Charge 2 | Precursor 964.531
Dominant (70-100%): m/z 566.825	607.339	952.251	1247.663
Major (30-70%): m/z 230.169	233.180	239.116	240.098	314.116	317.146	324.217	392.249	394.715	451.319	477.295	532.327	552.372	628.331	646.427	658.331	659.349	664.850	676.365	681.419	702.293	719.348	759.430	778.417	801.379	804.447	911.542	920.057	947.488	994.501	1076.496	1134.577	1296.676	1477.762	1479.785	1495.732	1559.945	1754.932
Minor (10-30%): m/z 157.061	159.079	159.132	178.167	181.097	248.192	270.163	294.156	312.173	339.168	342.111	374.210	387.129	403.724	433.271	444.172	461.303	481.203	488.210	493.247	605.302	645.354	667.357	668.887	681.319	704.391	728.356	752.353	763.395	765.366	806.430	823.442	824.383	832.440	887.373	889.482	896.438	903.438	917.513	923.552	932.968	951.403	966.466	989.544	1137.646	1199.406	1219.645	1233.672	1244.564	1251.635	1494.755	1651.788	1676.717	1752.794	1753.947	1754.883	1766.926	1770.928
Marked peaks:
392.249  b1
451.319  y1
552.372  y2
607.339  b3
681.419  y3
806.430  b5
923.552  y5
1134.577  b8
1233.672  y8-NH3
1247.663  b9
1477.762  b11
Sequence: (tmtpro)-SSQAQAQELETK(tmtpro)
P(correct): 0.99
Alternative assignments: none
PTMs: a TMTpro tag on the N-terminus and a TMTpro tag on K12; Share of listed intensity explained: 16%; Bonds covered: 8 of 11; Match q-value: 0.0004; Protein match: Equilibrative nucleoside transporter 2 (SLC29A2, Q14542); Residues: 227-238; Measured neutral mass: 1927.047 Da; Order taken from the database: S2-Q3, A4-Q5, A6-Q7

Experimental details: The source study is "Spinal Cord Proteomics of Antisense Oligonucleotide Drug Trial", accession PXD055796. The sample was sourced from Homo sapiens. Sample conditions: run type: fraction series; material: spinal cord tissue; extract: high-pH reversed-phase peptide fraction; fraction: 56. For digestion, trypsin was used. Instrument: Orbitrap Astral (fragmentation by HCD).